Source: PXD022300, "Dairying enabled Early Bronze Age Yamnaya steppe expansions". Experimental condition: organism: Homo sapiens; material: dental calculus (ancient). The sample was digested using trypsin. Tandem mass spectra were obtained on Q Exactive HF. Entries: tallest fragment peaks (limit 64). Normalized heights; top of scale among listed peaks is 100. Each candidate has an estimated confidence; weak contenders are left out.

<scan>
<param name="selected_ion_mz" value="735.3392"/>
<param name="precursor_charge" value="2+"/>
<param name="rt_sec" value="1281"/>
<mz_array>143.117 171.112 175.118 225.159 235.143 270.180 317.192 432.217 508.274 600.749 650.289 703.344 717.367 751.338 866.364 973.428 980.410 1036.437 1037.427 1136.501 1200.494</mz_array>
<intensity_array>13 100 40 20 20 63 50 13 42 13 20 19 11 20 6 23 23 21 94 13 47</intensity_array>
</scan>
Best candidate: VAVYGGGN[+0.9840]TAM[+15.9949]DAAR 0.99
Calculated mass: 1468.6616 Da | Mass error: +1.5 ppm | Intensity explained: 78% | Backbone bonds with an ion: 10 of 14 | Observed mass: 1468.664 Da
Assigned peaks: a2 (143.117), b2 (171.112), y1 (175.118), b3 (270.180), y3 (317.192), y4 (432.217), y12²⁺ (600.749), y6 (650.289), y7 (751.338), y8 (866.364), y11-CH4SO (973.428), y10 (980.410), y11 (1037.427), y12 (1200.494)